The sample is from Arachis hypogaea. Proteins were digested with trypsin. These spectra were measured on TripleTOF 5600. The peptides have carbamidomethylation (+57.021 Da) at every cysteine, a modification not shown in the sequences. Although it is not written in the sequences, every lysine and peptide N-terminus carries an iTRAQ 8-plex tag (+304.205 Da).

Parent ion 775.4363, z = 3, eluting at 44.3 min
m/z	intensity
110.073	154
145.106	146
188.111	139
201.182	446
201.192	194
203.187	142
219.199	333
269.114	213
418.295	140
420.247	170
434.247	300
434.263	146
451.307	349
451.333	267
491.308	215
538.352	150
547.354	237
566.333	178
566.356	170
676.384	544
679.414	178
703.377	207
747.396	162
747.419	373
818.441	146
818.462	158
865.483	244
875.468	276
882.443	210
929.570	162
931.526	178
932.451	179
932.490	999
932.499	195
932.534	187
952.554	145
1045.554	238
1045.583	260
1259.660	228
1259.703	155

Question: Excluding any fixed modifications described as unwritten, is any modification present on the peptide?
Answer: None.

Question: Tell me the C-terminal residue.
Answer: Lysine, i.e. K.

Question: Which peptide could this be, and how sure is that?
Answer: ELEAAGGLVDLSADLDK - 0.99

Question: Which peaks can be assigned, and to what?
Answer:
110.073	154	?
145.106	146	?
188.111	139	?
201.182	446	?
201.192	194	?
203.187	142	?
219.199	333	?
269.114	213	?
418.295	140	?
420.247	170	?
434.247	300	?
434.263	146	b1
451.307	349	?
451.333	267	?
491.308	215	?
538.352	150	?
547.354	237	?
566.333	178	?
566.356	170	y2
676.384	544	b3
679.414	178	?
703.377	207	?
747.396	162	?
747.419	373	b4
818.441	146	?
818.462	158	b5
865.483	244	y5
875.468	276	b6
882.443	210	?
929.570	162	?
931.526	178	?
932.451	179	?
932.490	999	?
932.499	195	b7
932.534	187	?
952.554	145	?
1045.554	238	?
1045.583	260	b8
1259.660	228	b10
1259.703	155	?

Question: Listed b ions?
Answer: b1, b3, b4, b5, b6, b7, b8 and b10.